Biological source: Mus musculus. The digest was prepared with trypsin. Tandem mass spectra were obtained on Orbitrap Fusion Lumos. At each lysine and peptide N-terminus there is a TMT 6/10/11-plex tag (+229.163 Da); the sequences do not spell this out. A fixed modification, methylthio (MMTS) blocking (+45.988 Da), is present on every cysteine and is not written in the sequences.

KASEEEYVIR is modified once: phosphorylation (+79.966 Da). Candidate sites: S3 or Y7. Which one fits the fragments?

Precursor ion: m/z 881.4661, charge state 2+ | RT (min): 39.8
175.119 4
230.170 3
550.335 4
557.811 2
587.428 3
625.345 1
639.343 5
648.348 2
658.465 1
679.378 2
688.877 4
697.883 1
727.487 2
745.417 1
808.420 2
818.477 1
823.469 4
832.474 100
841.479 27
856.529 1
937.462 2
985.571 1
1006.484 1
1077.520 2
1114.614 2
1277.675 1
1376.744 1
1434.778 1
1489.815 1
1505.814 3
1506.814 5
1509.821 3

KAS(+79.97)EEEYVIR, with S3 as the site. The fragment evidence, y4 at 550.335, y5 at 679.378 and y6 at 808.420, agrees with S3 but not with Y7.

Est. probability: 99%
Ion assignments: y1 = 175.119 | intact tag = 230.170 | y4 = 550.335 | b6-H3PO4^2 = 557.811 | b1 = 587.428 | b7-H3PO4^2 = 639.343 | b2 = 658.465 | y5 = 679.378 | b8-H3PO4^2 = 688.877 | b3-H3PO4 = 727.487 | b9-H3PO4^2 = 745.417 | y6 = 808.420 | precursor-H3PO4^2 = 832.474 | b4-H3PO4 = 856.529 | y7 = 937.462 | b5-H3PO4 = 985.571 | y8-H3PO4 = 1006.484 | y9-H3PO4 = 1077.520 | b6-H3PO4 = 1114.614 | b7-H3PO4 = 1277.675 | b8-H3PO4 = 1376.744